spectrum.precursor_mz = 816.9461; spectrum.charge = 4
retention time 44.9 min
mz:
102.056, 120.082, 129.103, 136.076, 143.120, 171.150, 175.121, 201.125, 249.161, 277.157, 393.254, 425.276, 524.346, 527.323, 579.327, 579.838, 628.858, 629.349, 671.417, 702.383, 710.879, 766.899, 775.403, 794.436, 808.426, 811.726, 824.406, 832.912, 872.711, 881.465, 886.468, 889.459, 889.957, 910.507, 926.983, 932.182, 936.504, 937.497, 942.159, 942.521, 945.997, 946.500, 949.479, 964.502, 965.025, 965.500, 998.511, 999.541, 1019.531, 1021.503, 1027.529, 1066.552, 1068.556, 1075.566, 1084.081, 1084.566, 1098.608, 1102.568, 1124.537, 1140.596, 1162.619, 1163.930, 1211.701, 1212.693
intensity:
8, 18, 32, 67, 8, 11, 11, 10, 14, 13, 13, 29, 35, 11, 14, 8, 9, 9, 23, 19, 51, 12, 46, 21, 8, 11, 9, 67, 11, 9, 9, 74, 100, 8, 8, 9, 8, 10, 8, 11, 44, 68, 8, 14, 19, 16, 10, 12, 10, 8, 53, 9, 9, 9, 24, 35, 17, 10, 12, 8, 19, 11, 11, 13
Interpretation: LATQIGSGLTGVLYILDEPSIGLHQRDNQR (highly likely)
Theoretical neutral mass: 3263.7262 Da | Precursor error: +8.9 ppm | Cleavages seen: 12 of 29 | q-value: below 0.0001 | Precursor neutral mass: 3263.755 Da | Order not fixed by the main ion series: L1-I5, G6-T10, P19-G22, L23-Q29
Assigned peaks:
175.121  y1
1066.552  y8
710.879  y12^2+
775.403  y13^2+
832.912  y14^2+
889.459  y15^2+
945.997  y16^2+
1027.529  y17^2+
1084.081  y18^2+
527.323  b5
942.521  b10
999.541  b11
1098.608  b12
1211.701  b13
824.406  y14-17^2+
937.497  y16-17^2+
1075.566  y18-17^2+
201.125  int(SI)
249.161  int(LY-28)
277.157  int(LY)
102.056  immonium E
136.076  immonium Y
889.957  y15^2+ M+1
946.500  y16^2+ M+1

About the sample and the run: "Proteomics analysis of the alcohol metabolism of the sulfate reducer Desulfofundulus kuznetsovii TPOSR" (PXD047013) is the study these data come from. Sample species: Desulfofundulus sp. TPOSR. The sample: strain: TPOSR (DSM 110707); genome: GCF_011393055.1; material: cells; treatment: lactate (20 mM) as electron donor; time: mid-exponential phase. Enzyme used for proteolysis: trypsin. MS2 spectra: HCD, acquired on Orbitrap Exploris 480.